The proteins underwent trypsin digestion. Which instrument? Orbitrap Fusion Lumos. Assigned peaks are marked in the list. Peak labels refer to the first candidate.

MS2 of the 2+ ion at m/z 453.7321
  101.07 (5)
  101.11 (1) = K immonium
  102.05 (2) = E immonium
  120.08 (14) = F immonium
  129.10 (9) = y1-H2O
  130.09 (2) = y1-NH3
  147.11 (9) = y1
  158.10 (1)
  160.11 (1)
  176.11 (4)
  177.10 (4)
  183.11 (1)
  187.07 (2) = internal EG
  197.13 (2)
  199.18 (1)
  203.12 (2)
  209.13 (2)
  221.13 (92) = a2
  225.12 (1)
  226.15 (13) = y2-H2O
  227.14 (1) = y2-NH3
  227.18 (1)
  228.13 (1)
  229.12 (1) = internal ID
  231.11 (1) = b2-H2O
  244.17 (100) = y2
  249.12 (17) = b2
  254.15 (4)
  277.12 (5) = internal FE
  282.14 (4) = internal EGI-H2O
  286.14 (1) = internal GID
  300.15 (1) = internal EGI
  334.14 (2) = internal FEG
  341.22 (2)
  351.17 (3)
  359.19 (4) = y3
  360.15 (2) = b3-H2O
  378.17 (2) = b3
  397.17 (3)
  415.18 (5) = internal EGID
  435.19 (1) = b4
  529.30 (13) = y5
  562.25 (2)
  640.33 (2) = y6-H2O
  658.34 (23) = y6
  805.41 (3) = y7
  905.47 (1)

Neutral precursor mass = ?
Computed: 905.450 Da. Method: (m/z − 1.00728) × 2.

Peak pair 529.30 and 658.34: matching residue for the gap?
The two peaks differ by 129.04; this matches glutamate (E), residue mass 129.04.

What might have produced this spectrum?
#1 TFEGIDPK [almost certain]

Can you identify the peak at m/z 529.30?
m/z 529.30, ion y5, the last 5 residues (GIDPK), charge 1+.